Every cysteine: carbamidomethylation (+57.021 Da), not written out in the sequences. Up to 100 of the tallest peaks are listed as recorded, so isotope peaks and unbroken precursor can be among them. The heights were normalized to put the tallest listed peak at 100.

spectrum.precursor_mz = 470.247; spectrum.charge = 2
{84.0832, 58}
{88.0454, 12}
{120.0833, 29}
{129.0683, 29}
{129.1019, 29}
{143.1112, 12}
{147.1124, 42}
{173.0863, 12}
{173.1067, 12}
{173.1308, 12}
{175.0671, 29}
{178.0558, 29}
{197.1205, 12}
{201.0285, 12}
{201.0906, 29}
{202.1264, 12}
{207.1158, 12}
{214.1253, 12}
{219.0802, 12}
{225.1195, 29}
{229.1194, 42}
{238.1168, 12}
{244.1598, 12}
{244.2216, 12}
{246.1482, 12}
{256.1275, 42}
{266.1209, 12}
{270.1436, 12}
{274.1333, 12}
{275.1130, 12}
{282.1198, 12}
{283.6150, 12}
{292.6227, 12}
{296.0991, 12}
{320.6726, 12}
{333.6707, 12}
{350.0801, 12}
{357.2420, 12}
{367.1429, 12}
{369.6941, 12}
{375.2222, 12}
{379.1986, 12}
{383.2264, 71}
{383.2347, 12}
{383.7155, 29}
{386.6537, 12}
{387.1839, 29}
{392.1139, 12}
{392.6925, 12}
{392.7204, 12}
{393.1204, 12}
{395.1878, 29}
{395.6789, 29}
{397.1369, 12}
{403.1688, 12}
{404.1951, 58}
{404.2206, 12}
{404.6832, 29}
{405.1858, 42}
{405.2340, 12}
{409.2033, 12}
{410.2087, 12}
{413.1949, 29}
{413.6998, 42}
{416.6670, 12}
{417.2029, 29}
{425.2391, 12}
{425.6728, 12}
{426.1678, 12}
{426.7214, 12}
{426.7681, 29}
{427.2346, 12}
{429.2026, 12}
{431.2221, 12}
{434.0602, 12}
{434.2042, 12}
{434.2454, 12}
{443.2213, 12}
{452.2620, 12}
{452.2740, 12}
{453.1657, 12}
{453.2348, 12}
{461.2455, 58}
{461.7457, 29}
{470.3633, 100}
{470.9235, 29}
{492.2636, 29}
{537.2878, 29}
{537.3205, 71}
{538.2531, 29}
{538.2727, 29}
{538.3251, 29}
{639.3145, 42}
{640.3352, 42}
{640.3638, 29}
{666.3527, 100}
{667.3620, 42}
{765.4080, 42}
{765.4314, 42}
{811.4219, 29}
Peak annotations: 120.0833 imm. F | 129.1019 y(1)-H2O | 147.1124 y(1) | 175.0671 b(2) | 246.1482 a(3) | 256.1275 b(3)-H2O | 274.1333 b(3) | 333.6707 y(5)(2+) | 383.2264 y(6)(2+) | 403.1688 b(4) | 426.7214 y(7)(2+) | 461.2455 prec-H2O(2+) | 461.7457 prec-H2O(2+) iso1 | 537.3205 y(4) | 538.3251 y(4) iso1 | 666.3527 y(5) | 667.3620 y(5) iso1 | 765.4314 y(6)
Matches:
#1 SSVESFRK - 0.99
Molecular formula: C40H66N12O14 | Backbone bonds with an ion: 5 of 7 | Protein match: Cag pathogenicity island protein (cagA, Q8KZI5) | Species: Helicobacter pylori | Neutral mass: 938.479 Da | Stretches of unproven order: S5-R7

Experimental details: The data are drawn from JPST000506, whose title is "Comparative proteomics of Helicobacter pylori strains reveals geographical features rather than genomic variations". The study profiles the whole proteomes of 7 Helicobacter pylori strains by LC-MS/MS. It searches the data against a non-redundant tryptic peptide database built from 52 sequenced H. pylori genomes, so that strains without a sequenced genome can also be analysed. Strains are clustered by proteome profile and compared with genome-based clustering, and phosphorylation sites are identified. Sample details: organism: Helicobacter pylori. Enzyme used for proteolysis: trypsin.